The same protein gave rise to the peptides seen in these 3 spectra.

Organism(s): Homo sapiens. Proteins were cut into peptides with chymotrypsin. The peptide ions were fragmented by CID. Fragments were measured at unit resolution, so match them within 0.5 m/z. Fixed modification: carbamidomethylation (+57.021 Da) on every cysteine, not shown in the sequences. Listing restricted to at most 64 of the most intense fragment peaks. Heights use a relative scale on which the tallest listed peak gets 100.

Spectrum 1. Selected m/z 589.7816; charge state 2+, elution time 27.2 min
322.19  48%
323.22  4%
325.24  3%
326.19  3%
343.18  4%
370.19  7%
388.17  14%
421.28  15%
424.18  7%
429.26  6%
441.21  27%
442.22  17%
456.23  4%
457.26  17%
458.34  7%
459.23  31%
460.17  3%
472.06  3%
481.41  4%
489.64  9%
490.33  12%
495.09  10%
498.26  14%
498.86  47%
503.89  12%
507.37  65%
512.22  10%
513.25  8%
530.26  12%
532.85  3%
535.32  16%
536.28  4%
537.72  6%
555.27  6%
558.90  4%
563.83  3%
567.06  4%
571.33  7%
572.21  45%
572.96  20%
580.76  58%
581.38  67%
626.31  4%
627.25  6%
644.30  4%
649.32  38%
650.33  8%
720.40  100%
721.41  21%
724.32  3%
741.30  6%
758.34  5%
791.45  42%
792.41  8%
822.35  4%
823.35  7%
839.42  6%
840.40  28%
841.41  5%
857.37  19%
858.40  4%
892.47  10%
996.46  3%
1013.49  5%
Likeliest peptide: GDNTAANNVRF
Confidence: 99%
Explained peaks:
322.19 → y2
325.24 → y5++
370.19 → b4-H2O
388.17 → b4
421.28 → y3
441.21 → b5-H2O
459.23 → b5
460.17 → b5 isotope
503.89 → y9++
507.37 → b10++
512.22 → b6-H2O
530.26 → b6
535.32 → y4
536.28 → y4 isotope
580.76 → prec-H2O++
626.31 → b7-H2O
627.25 → b7-NH3
644.30 → b7
649.32 → y5
650.33 → y5 isotope
720.40 → y6
721.41 → y6 isotope
741.30 → b8-NH3
758.34 → b8
791.45 → y7
792.41 → y7 isotope
839.42 → b9-H2O
840.40 → b9-NH3
841.41 → b9-NH3 isotope
857.37 → b9
858.40 → b9 isotope
892.47 → y8
996.46 → b10-NH3
1013.49 → b10

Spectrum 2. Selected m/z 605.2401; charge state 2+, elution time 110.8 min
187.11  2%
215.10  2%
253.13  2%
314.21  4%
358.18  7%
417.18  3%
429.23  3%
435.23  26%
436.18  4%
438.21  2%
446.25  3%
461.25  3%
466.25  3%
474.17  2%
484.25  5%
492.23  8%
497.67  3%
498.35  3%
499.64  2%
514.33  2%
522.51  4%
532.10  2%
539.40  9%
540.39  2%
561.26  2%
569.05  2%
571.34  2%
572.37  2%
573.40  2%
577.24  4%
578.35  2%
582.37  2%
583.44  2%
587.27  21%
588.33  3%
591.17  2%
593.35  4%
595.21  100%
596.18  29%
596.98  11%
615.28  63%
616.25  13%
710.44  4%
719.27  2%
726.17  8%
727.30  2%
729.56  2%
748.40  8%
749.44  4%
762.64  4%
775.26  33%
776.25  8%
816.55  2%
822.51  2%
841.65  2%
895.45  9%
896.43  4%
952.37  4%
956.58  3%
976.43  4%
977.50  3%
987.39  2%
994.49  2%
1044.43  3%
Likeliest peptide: AWPEMCPDGF
Confidence: 99%
Explained peaks:
417.18 → y4-H2O
435.23 → y4
436.18 → y4 isotope
466.25 → b4-H2O
484.25 → b4
577.24 → y5-H2O
578.35 → y5-H2O isotope
587.27 → a5
595.21 → y5
615.28 → b5
616.25 → b5 isotope
726.17 → y6
727.30 → y6 isotope
775.26 → b6
776.25 → b6 isotope
952.37 → y8
987.39 → b8
1044.43 → b9

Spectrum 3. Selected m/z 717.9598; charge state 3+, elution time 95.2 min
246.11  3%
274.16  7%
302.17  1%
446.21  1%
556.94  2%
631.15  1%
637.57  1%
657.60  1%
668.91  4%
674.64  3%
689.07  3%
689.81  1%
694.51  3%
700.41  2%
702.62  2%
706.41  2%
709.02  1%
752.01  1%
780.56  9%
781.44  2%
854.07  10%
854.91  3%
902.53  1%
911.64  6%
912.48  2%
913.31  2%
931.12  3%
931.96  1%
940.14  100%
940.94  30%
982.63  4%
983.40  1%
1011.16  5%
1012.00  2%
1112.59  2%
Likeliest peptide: SWGDFGDWSDHCPKGACGL
Confidence: 99%
Explained peaks:
246.11 → a2
274.16 → b2
689.07 → y18+++
694.51 → y12++
780.56 → y14++
854.07 → y15++
911.64 → y16++
931.12 → y17-H2O++
940.14 → y17++
982.63 → b17++
1011.16 → b18++

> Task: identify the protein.
Vitelline membrane outer layer protein 1 homolog (VMO1, Q7Z5L0).

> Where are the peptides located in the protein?
AWPEMCPDGF (48-57), GDNTAANNVRF (134-144), SWGDFGDWSDHCPKGACGL (158-176).

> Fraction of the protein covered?
20% of the protein: 40 of 202 residues.